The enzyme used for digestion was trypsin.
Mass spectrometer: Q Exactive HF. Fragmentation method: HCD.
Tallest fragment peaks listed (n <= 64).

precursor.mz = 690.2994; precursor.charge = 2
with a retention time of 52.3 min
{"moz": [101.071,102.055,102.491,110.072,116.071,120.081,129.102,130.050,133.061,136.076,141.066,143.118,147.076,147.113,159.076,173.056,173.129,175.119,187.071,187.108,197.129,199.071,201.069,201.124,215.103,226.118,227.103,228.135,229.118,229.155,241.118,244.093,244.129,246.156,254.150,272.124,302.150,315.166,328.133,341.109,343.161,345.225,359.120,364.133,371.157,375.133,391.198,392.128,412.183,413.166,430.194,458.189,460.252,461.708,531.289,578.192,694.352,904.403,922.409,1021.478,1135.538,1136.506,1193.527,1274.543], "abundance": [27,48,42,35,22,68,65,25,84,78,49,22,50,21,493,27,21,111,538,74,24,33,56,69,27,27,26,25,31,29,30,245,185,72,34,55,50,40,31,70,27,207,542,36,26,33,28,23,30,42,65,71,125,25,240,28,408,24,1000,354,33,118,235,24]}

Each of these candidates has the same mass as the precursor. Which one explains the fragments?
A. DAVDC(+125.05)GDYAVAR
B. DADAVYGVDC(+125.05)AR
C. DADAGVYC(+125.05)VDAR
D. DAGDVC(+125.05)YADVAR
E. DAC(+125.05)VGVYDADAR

D (DAGDVC(+125.05)YADVAR). How many b and y ions match? 6 for A, 4 for B, 5 for C, 15 for D and 4 for E.

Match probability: 99%
Interpreted peaks: y7+ = 922.409, b4+ = 359.120, b2+ = 187.071, a2+ = 159.076, y6+ = 694.352, y8+ = 1021.478, b3+ = 244.093, y5+ = 531.289, y10+ = 1193.527, y3+ = 345.225, y4+ = 460.252, y9+ = 1136.506, y1+ = 175.119, imm Y = 136.076, internal DV-CO = 187.108, y2+ = 246.156, b5+ = 458.189, b4-H2O+ = 341.109, a5+ = 430.194, internal GDV = 272.124, internal C(+125.05)Y-CO = 364.133, internal VC(+125.05) = 328.133, internal C(+125.05)YAD = 578.192, internal DV = 215.103, internal GD = 173.056, internal AGDV = 343.161, y7++ = 461.708, y7-H2O+ = 904.403, internal C(+125.05)Y = 392.128